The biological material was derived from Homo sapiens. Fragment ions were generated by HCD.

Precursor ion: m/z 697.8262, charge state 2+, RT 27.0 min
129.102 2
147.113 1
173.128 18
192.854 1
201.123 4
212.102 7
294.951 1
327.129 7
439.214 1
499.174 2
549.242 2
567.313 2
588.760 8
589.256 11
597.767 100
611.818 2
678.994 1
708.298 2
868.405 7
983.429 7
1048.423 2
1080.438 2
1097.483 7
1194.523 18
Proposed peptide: SLPNDGDEKYEK
Certainty: 0.99
PTMs: none
Calculated mass: 1393.6361 Da
Precursor mass error: +1.2 ppm
Bond coverage: 7 of 11
From protein: Programmed cell death protein 2-like (PDCD2L, Q9BRP1)
Protein positions: 229-240
Protein's organism: Homo sapiens
Precursor neutral mass: 1393.638 Da
Residues the ladder does not order: S1-L2, G6-E8, Y10-E11
Labelled peaks: 129.102 y1-H2O, 147.113 y1, 173.128 a2, 201.123 b2, 212.102 PN internal, 327.129 PND internal, 439.214 y3, 499.174 PNDGD internal, 549.242 y9++, 567.313 y4, 588.760 y10-H2O++, 589.256 y10-NH3++, 597.767 y10++, 868.405 y7, 983.429 y8, 1080.438 y9-NH3, 1097.483 y9, 1194.523 y10